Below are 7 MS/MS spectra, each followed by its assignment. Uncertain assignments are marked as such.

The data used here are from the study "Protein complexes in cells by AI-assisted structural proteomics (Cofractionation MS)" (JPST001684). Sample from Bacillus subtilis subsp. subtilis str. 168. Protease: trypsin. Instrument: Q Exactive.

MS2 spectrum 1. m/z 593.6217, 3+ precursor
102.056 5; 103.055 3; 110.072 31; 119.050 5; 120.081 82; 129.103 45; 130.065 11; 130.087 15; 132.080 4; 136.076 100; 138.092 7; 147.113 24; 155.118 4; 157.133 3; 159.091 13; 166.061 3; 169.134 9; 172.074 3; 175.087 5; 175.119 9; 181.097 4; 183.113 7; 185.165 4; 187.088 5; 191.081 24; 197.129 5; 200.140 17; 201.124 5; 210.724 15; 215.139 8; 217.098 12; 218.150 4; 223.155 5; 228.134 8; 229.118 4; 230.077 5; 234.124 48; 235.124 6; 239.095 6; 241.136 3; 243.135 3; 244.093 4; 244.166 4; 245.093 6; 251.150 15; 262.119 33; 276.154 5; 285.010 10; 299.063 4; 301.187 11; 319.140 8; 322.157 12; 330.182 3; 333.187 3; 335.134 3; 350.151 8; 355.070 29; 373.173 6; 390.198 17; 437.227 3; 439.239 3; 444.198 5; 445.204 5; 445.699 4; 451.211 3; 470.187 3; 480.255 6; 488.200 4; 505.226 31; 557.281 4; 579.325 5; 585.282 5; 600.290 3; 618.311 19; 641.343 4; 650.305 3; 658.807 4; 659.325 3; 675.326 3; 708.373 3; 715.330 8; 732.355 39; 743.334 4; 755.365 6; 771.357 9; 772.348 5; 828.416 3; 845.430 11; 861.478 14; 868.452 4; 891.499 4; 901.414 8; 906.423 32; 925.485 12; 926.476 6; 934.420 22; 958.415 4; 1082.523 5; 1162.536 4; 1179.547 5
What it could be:
- YWLHNGYINIDNEK: 0.99
Explained peaks:
- immonium E, 102.06
- immonium H, 110.07
- y1-H2O, 129.10
- y1-NH3, 130.09
- immonium Y, 136.08
- y1, 147.11
- immonium W, 159.09
- y3-NH3(2+), 187.09
- y2, 276.15
- a2, 322.16
- internal-NGY, 335.13
- b2, 350.15
- y3-NH3, 373.17
- y3, 390.20
- internal-WLH, 437.23
- y4-NH3, 488.20
- y4, 505.23
- b4, 600.29
- y5, 618.31
- y11-NH3(2+), 650.31
- y11(2+), 658.81
- y6-NH3, 715.33
- y6, 732.36
- b6, 771.36
- y7-NH3, 828.42
- y7, 845.43
- a7, 906.42
- b7, 934.42
- y10-NH3, 1162.54
- y10, 1179.55

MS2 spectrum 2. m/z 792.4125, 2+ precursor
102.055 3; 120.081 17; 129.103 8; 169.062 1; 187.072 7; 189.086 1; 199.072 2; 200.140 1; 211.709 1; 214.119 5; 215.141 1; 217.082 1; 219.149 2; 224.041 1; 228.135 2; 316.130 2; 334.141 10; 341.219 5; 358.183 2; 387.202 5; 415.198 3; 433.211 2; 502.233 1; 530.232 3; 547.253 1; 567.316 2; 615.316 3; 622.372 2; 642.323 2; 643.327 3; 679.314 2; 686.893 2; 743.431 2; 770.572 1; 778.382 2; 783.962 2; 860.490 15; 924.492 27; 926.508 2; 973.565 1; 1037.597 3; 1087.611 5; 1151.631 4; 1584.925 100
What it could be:
- EGFVNIPIM[Oxidation]SYAVK: 0.90
Explained peaks:
- a1, 102.06
- immonium F, 120.08
- y1-H2O, 129.10
- b2-H2O, 169.06
- b2, 187.07
- b3-H2O, 316.13
- b3, 334.14
- internal-PIM[Oxidation], 358.18
- b4-H2O, 415.20
- b4, 433.21
- b5-NH3, 530.23
- b5, 547.25
- y5, 567.32
- b6-H2O, 642.32
- internal-PIM[Oxidation]SYA, 679.31
- y8-CH4SO, 860.49
- y8, 924.49

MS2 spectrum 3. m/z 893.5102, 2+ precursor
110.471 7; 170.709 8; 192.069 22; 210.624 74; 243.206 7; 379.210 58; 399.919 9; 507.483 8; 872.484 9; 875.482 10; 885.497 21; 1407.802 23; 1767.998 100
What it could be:
- LIDRPIRPLFADGFR: 0.60
- anything else: 0.40
Explained peaks:
- y3, 379.21
- b12, 1407.80

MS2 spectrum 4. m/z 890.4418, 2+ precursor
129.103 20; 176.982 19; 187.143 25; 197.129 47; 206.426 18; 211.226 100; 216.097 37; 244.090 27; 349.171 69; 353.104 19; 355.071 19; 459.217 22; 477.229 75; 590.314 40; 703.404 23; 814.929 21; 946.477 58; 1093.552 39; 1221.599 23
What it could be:
- ITTNEQFNELIQSDK: 0.99
Explained peaks:
- y1-H2O, 129.10
- a2, 187.14
- b2-H2O, 197.13
- internal-TN, 216.10
- internal-NE, 244.09
- y3, 349.17
- y4-H2O, 459.22
- y4, 477.23
- y5, 590.31
- y6, 703.40
- y8, 946.48
- y9, 1093.55
- y10, 1221.60

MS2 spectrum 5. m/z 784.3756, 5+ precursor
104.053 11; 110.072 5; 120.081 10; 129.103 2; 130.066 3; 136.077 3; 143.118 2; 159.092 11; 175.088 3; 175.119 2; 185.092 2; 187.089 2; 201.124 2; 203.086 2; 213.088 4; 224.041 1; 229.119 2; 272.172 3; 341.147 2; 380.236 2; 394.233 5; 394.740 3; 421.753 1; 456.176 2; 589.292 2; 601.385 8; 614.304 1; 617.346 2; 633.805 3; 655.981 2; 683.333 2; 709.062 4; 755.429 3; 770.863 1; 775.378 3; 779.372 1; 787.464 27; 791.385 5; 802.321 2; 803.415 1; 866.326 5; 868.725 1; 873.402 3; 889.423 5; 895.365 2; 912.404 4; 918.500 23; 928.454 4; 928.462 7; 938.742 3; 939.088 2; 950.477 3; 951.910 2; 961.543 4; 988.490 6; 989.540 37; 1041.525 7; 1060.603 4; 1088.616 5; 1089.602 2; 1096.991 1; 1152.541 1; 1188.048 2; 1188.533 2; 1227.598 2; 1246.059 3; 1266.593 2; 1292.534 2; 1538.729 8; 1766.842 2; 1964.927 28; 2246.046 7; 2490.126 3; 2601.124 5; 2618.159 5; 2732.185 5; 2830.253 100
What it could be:
- RILFAWMAVPDQDEGSHPTIDC[+71.0371]HWIHC[+71.0371]MTLPR: 0.90
Explained peaks:
- immonium M, 104.05
- immonium H, 110.07
- immonium F, 120.08
- immonium W, 159.09
- y1, 175.12
- internal-PD-CO, 185.09
- internal-ID-CO, 201.12
- internal-MA, 203.09
- internal-PD, 213.09
- internal-ID, 229.12
- y2, 272.17
- internal-PDQ, 341.15
- b6(2+), 394.23
- internal-PDQD, 456.18
- b5, 601.39
- y9(2+), 614.30
- y5, 617.35
- b6, 787.46
- y6, 791.39
- y21(3+), 873.40
- b7, 918.50
- y7, 928.45
- a8, 961.54
- b8, 989.54
- y8, 1041.53
- b9, 1088.62
- y19(2+), 1188.05
- y9, 1227.60
- y11, 1538.73
- y13, 1766.84
- y15, 1964.93
- y18, 2246.05
- y20, 2490.13
- y21-NH3, 2601.12
- y21, 2618.16
- y23, 2830.25

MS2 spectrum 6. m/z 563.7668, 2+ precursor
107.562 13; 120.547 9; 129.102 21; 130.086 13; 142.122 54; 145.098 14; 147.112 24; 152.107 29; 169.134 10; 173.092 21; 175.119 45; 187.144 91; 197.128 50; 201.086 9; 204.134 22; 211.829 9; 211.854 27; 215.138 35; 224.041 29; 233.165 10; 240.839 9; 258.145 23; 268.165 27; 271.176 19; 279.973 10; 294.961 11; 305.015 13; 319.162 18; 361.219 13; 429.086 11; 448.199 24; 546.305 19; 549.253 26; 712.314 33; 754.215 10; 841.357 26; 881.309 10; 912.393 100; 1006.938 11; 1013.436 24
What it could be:
- LTAEYTGDEK: 0.99
Explained peaks:
- y1-H2O, 129.10
- y1-NH3, 130.09
- internal-TA-CO, 145.10
- y1, 147.11
- internal-TA, 173.09
- a2, 187.14
- b2-H2O, 197.13
- internal-AE, 201.09
- b2, 215.14
- y2-H2O, 258.15
- b3-H2O, 268.17
- y4, 448.20
- y5, 549.25
- y6, 712.31
- y7, 841.36
- y8, 912.39
- y9, 1013.44

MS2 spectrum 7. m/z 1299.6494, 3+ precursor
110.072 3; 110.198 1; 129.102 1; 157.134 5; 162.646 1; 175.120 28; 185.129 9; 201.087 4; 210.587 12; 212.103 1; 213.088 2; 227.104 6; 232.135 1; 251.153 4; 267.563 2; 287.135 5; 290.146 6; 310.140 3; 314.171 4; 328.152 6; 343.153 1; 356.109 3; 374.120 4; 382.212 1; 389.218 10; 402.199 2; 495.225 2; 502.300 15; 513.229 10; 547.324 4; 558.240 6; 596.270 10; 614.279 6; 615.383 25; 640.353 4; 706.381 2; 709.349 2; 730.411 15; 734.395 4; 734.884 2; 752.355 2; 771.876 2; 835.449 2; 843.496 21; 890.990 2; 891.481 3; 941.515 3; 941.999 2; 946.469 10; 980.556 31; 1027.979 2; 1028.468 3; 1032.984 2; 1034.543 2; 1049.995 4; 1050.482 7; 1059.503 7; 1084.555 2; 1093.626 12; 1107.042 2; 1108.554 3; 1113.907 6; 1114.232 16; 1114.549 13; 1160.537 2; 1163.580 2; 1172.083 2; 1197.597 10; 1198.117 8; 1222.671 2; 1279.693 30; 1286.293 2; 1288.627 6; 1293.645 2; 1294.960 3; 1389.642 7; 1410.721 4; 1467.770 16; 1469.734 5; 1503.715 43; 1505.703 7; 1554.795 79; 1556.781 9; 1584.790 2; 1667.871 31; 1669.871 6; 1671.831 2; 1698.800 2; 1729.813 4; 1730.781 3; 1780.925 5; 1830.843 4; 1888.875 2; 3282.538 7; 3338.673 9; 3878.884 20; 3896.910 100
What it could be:
- LAEEDPTFRTQTNPETGQTIISGMGELHLDIIVDR: 0.99
Explained peaks:
- immonium H, 110.07
- a2, 157.13
- y1, 175.12
- b2, 185.13
- internal-AE, 201.09
- internal-NP, 212.10
- internal-DP, 213.09
- internal-PE, 227.10
- internal-LH, 251.15
- internal-TGQ, 287.14
- y2, 290.15
- internal-PET-H2O, 310.14
- b3, 314.17
- internal-PET, 328.15
- internal-EED-H2O, 356.11
- internal-EED, 374.12
- y3, 389.22
- y4, 502.30
- internal-PETGQ, 513.23
- y9(2+), 547.32
- b5, 558.24
- internal-PETGQT, 614.28
- y5, 615.38
- y11(2+), 640.35
- y6, 730.41
- y13(2+), 734.40
- b13(2+), 752.36
- y7, 843.50
- y16(2+), 890.99
- y17(2+), 941.52
- y8, 980.56
- b19-H2O(2+), 1050.00
- b19-NH3(2+), 1050.48
- b9, 1059.50
- y20(2+), 1084.56
- y9, 1093.63
- b20-NH3(2+), 1107.04
- b10, 1160.54
- b21-NH3(2+), 1163.58
- b21(2+), 1172.08
- y22(2+), 1197.60
- y10, 1222.67
- y11, 1279.69
- b11, 1288.63
- p-H2O(3+), 1293.65
- b12, 1389.64
- y12, 1410.72
- y13, 1467.77
- b13, 1503.72
- y14, 1554.80
- y15, 1667.87
- b15, 1729.81
- b16, 1830.84
- b30, 3282.54